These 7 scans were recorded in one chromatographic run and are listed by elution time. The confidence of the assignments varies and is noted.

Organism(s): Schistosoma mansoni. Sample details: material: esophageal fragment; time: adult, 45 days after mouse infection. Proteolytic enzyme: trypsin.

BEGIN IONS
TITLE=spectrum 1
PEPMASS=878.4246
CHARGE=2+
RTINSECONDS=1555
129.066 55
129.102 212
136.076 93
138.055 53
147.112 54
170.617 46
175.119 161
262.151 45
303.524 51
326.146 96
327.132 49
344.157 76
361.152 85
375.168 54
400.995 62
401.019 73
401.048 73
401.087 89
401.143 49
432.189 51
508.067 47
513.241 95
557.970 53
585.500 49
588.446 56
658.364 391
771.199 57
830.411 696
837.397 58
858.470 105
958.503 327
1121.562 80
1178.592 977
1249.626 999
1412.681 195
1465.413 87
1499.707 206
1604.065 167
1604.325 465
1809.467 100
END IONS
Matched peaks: y1 +R (175.119); y5 (658.364); y7 +GD (830.411); y8 +K (958.503); y9 +Y (1121.562); y10 +G (1178.592); y11 +A (1249.626); y12 +Y (1412.681); y13 +S (1499.707); b2 +GA (129.066); b4 +QS (344.157); b4-H2O (326.146); b4-NH3 (327.132); imm Y (136.076)
Peptide call: GAQSYAGYKGDQNIQR (confidence 0.99)
Calculated monoisotopic mass: 1754.8336 Da

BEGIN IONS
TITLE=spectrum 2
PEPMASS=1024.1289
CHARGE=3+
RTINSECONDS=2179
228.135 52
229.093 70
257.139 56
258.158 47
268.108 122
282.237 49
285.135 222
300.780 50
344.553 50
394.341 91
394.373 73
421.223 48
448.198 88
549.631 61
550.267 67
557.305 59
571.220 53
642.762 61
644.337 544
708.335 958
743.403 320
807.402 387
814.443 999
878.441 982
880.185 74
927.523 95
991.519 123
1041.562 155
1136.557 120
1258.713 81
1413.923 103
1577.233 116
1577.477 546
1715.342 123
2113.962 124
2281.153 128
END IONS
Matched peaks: y3 +VM[+15.9949]R (421.223); y4 +E (550.267); y6 +SA (708.335); y7 +V (807.402); y8 +A (878.441); y9 +I (991.519); b2 +FH (285.135); b3 +Y (448.198); y2-CH4SO (258.158); y5-CH4SO (557.305); y6-CH4SO (644.337); y7-CH4SO (743.403); y8-CH4SO (814.443); y9-CH4SO (927.523); y10-CH4SO (1041.562); a2 (257.139); NI internal (228.135); NN internal (229.093)
Peptide call: FHYNTTTNNNTSNNNNNNIAVSAEVM[+15.9949]R (confidence 0.90)
Calculated monoisotopic mass: 3069.3595 Da

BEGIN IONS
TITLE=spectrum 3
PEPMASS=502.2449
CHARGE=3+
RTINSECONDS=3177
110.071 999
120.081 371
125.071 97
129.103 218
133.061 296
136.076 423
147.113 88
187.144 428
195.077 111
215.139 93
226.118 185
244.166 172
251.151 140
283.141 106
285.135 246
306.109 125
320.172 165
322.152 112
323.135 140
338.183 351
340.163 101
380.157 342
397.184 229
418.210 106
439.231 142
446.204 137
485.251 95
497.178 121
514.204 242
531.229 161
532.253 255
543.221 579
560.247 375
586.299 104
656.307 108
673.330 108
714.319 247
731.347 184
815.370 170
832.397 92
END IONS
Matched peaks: y1 +N (133.061); y4 +HFN (531.229); y6 +SI (731.347); y7 +T (832.397); b3 +NPQ (340.163); b4 +G (397.184); b5 +Y (560.247); b6 +L (673.330); y4-NH3 (514.204); y6-NH3 (714.319); y7-NH3 (815.370); b2-NH3 (195.077); b3-H2O (322.152); b3-NH3 (323.135); b4-NH3 (380.157); b5-NH3 (543.221); b6-NH3 (656.307); a5 (532.253); LT-CO internal (187.144); LT internal (215.139); PQ internal (226.118); IH internal (251.151); PQG internal (283.141); HF internal (285.135); SIH-H2O internal (320.172); SIH internal (338.183); TSIH internal (439.231); PQGY internal (446.204); SIHF internal (485.251); imm H (110.071); imm F (120.081); imm Y (136.076)
Peptide call: NPQGYLTSIHFNN (confidence 0.99)
Calculated monoisotopic mass: 1503.7106 Da

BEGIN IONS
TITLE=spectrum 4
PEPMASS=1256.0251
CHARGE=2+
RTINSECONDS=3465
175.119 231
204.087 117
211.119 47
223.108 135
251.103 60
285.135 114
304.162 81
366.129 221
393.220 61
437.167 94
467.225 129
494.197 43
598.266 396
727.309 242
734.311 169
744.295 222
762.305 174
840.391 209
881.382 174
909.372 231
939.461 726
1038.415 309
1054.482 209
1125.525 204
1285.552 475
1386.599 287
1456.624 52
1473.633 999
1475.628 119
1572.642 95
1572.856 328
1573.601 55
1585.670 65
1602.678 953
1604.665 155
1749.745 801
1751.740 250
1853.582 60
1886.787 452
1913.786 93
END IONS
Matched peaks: y1 +R (175.119); y2 +E (304.162); y3 +Y (467.225); y4 +M (598.266); y5 +E (727.309); y6 +L (840.391); y7 +V (939.461); y8 +D (1054.482); y9 +A (1125.525); y10 +C[+57.0215] (1285.552); y11 +T (1386.599); y12 +S (1473.633); y13 +E (1602.678); y14 +F (1749.745); b2 +SY (251.103); b3 +D (366.129); b4 +A (437.167); b7 +STH (762.305); b8 +F (909.372); b9 +E (1038.415); b17 (1913.786); b7-H2O (744.295); a2 (223.108); a7 (734.311); a8 (881.382); HF internal (285.135)
Peptide call: SYDASTHFESTC[+57.0215]ADVLEMYER (confidence 0.99)
Calculated monoisotopic mass: 2510.0366 Da

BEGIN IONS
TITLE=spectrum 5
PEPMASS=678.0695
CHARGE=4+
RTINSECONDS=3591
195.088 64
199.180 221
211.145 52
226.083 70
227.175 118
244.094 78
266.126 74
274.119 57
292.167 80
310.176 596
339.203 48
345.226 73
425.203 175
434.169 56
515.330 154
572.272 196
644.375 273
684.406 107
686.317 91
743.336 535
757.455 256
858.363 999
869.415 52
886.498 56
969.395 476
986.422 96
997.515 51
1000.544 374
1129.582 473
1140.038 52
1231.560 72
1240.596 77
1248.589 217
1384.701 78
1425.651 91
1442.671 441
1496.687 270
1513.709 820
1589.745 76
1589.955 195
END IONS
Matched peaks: y2 +YK (310.176); y3 +D (425.203); y4 +F (572.272); y5 +N (686.317); y6 +G (743.336); y7 +D (858.363); y8 +Q (986.422); b2 +WS (274.119); b10 (1248.589); b12 +HG (1442.671); b13 +A (1513.709); y2-H2O (292.167); y8-NH3 (969.395); b10-NH3 (1231.560); b12-NH3 (1425.651); b13-NH3 (1496.687); HG internal (195.088); PI internal (211.145); NE-H2O internal (226.083); NE internal (244.094); HGA internal (266.126); PIQ internal (339.203); DGNF internal (434.169)
Peptide call: WSNEKVDELFHGAPIQDGNFDYK (confidence 0.99)
Calculated monoisotopic mass: 2708.2507 Da

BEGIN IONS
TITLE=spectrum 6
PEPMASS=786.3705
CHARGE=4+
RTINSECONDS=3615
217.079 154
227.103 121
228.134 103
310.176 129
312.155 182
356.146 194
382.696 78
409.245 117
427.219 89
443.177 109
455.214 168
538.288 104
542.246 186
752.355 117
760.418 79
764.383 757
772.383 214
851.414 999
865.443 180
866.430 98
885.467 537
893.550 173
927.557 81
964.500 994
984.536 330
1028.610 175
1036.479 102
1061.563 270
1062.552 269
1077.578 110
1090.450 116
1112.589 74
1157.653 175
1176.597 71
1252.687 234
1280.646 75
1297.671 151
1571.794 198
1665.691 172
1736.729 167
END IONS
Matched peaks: y2 +YK (310.176); y3 +V (409.245); y4 +E (538.288); y6 +PE (764.383); y6^2 (382.696); y7 +S (851.414); y8 +L (964.500); y9 +L (1077.578); b2 +ES (217.079); b4 +IP (427.219); b3-H2O (312.155); PE internal (227.103); LN internal (228.134); PEE internal (356.146); SPEE internal (443.177); PEEV internal (455.214)
Peptide call: ESIPIAC[+57.0215]C[+57.0215]DHHVSTC[+57.0215]LNALLSPEEVYK (confidence 0.90)
Calculated monoisotopic mass: 3141.4569 Da
Further peaks fit a co-eluting peptide: KGTLEDQIVQANPVLEAYGNAK (3+, m/z 786.75): y7 (752.355); b7 (772.383); y8 (865.443); b8 (885.467); b9 (984.536); y10 (1061.563); b10 (1112.589); b12 (1297.671)

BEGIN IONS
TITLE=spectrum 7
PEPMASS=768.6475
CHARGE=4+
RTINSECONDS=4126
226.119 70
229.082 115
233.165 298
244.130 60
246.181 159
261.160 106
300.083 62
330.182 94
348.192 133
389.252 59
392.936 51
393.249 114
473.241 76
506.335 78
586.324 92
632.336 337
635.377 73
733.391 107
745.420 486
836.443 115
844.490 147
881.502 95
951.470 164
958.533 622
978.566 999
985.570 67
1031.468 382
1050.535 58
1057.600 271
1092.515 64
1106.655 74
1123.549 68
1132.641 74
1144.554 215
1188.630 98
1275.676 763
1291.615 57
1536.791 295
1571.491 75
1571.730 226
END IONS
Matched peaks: y6 (836.443); y7 +D (951.470); y8 +V (1050.535); b9 (985.570); b10 +F (1132.641)
Peptide call: VKPIYVDVAFLPGSGNSNYVDAEWFKR (confidence 0.60)
Further peaks fit a co-eluting peptide: FISMVNVLGADTLR (2+, m/z 768.42): b2 (261.160); b3 (348.192); y3 (389.252); y6 (632.336); y7 (745.420); y8 (844.490); y9 (958.533); y10 (1057.600); y12 (1275.676)